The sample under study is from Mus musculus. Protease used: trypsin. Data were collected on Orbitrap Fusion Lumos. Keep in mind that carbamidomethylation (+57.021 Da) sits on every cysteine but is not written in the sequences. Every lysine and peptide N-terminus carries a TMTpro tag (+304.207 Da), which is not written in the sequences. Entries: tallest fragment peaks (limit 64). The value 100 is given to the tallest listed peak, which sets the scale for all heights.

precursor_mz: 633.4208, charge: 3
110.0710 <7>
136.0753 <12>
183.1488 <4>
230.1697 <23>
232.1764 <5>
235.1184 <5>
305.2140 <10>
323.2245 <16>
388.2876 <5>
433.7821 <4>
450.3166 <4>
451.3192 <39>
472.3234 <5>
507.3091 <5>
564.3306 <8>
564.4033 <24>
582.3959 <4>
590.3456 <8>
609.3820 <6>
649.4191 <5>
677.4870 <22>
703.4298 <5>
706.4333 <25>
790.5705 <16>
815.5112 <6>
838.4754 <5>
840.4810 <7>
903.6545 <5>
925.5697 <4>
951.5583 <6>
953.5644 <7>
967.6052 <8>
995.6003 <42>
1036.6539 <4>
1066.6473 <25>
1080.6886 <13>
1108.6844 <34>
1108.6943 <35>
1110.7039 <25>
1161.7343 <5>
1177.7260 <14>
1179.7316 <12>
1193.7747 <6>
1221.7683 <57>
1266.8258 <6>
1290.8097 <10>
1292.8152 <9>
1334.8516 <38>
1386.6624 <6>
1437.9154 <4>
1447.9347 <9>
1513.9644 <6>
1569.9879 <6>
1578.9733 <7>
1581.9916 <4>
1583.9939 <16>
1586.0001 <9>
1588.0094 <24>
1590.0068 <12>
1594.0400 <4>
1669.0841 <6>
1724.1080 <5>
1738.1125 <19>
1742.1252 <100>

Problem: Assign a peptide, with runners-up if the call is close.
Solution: KEEILLIK
Reliability: very high, 99%
Lower-ranked matches: n/a

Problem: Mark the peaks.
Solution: b5 = 1221.7683 | b3 = 995.6003 | y1 = 451.3192 | b6 = 1334.8516 | b4 = 1108.6844 | y2 = 564.4033 | y3 = 677.4870 | y4 = 790.5705 | a4 = 1080.6886 | tag ion = 305.2140 | b7 = 1447.9347 | a3 = 967.6052 | a5 = 1193.7747 | y5 = 903.6545 | y7 = 1161.7343 | b2^2+ = 433.7821

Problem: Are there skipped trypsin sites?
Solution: Total missed: 1 (after K1).

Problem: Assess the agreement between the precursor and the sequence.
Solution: Calc. m/z 633.4217, error -1.5 ppm.

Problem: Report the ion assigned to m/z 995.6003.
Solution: The m/z 995.6003 peak is b3, meaning the first 3 residues (KEE), charge 1+.

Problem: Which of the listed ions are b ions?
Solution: b2, b3, b4, b5, b6 and b7.